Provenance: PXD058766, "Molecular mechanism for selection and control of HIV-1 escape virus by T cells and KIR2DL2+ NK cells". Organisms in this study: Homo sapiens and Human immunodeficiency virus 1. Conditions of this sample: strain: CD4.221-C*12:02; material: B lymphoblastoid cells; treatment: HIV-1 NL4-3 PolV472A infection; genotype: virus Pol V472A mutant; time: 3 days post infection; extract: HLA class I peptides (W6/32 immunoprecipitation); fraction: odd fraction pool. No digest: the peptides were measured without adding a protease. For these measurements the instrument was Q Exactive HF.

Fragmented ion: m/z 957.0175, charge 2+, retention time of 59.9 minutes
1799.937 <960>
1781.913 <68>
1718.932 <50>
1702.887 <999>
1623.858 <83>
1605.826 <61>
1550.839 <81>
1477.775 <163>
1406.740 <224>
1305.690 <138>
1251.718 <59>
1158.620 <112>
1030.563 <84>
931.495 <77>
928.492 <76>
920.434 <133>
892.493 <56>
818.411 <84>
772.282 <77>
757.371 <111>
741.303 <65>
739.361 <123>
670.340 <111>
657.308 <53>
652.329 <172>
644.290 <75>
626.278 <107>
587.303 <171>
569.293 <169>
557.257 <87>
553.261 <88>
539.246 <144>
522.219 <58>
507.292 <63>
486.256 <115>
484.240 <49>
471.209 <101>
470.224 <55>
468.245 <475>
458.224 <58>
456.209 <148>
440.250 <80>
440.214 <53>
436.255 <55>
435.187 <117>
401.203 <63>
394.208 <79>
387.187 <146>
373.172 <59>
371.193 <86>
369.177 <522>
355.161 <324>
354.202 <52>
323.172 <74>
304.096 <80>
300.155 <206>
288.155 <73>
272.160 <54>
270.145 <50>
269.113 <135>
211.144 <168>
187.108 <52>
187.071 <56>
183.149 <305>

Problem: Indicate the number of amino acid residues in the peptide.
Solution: The peptide is 19 residues long.

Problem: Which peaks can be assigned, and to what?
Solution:
y9	818.411
y10	931.495
y11	1030.563
y12	1158.620
y13	1305.690
y14	1406.740
y15	1477.775
y16	1605.826
y17	1702.887
y18	1799.937
b2	211.144
b4	436.255
b5	507.292
b11	1251.718
b15	1550.839
y18-H2O	1781.913
b17-H2O	1718.932
a2	183.149
internal SV	187.108
internal PPQ	323.172
internal PPQA	394.208

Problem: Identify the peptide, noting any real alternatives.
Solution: LPPQATFQVLRGNGASVGT
Match probability: 99%
Alternative assignments: none

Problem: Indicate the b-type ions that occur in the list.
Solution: b2, b4, b5, b11 and b15.

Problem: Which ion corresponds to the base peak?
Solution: Ion y17 is the peak at m/z 1702.887: the last 17 residues (PQATFQVLRGNGASVGT), charge 1+.